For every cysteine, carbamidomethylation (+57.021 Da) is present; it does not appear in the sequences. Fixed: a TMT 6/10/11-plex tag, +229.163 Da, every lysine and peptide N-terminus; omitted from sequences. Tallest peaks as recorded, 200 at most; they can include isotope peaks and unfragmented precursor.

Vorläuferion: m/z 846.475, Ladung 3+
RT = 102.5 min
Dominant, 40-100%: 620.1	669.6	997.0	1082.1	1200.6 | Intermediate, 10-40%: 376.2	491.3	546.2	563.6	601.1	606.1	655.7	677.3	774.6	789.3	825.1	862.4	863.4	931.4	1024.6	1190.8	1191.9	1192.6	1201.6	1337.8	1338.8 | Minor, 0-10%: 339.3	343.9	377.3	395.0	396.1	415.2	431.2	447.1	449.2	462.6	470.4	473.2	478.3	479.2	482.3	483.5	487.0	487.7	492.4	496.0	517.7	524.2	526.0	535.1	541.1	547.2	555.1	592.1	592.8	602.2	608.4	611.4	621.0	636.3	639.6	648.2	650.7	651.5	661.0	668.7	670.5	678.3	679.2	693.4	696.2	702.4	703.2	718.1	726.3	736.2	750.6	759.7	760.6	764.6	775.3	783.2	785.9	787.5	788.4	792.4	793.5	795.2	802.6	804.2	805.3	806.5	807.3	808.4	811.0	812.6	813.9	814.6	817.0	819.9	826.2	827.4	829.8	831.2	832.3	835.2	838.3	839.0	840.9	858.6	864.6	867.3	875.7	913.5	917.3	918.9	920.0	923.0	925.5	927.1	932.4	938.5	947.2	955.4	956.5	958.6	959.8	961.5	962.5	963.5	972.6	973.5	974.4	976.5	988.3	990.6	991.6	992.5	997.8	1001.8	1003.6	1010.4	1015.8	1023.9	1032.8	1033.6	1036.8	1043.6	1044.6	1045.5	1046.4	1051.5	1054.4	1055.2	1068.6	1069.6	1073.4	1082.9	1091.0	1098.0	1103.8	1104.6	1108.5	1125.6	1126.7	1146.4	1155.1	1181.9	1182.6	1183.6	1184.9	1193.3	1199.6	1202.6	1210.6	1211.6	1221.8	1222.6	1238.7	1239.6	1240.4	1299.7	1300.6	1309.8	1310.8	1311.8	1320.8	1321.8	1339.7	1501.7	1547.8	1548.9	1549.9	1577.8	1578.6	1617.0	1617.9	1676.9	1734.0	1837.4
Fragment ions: 376.2 [y1 +K], 491.3 [y2 +D], 677.3 [y4 +GE], 805.3 [y5 +Q], 862.4 [y6 +G], 990.6 [y7 +Q], 1200.6 [y9 +PL], 601.1 [y9^2], 1299.7 [y10 +V], 997.0 [y17^2], 546.2 [b3 +NSD], 702.4 [b4 +R], 478.3 [b7^2 +PGV], 1068.6 [b8 +L], 1125.6 [b9 +G], 563.6 [b9^2], 1238.7 [b10 +I], 620.1 [b10^2], 1337.8 [b11 +V], 669.6 [b11^2], 718.1 [b12^2 +P], 1547.8 [b13 +L], 774.6 [b13^2], 931.4 [b16^2 +QGQ], 1082.1 [b19^2 +GED], 973.5 [y7-17], 1182.6 [y9-18], 1183.6 [y9-17], 1108.5 [b9-17], 377.3 [y1 iso1], 492.4 [y2 iso1], 547.2 [b3 iso1], 678.3 [y4 iso1], 703.2 [b4 iso1], 863.4 [y6 iso1], 974.4 [y7-17 iso1], 991.6 [y7 iso1], 1069.6 [b8 iso1], 1201.6 [y9 iso1], 1239.6 [b10 iso1], 1338.8 [b11 iso1]
Peptide candidates: {"NSDRPGVLGIVPLQGQGEDK": 0.99}
Matched intensity: 58%; Bond coverage: 14 of 19; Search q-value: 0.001; Protein: Coronin-7 (CORO7, P57737); Residues: 48-67; Peptide ends: one end was not made by the enzyme; Stretches of unproven order: N1-D3, P5-V7, G17-E18

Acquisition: Origin (species): Homo sapiens. Sample conditions: run type: fraction series; strain: Jurkat; material: cells; health: T-cell acute lymphoblastic leukemia cell line; time: 4 hours; tmt channels: vehicle (DMSO) x3, ALV1 1 µM, ALV2 1 µM; fraction: 3. Protease used: trypsin. Fragmentation was carried out by CID, with Orbitrap Fusion Lumos as the instrument. Low-resolution MS/MS; allow 0.5 m/z on fragment masses.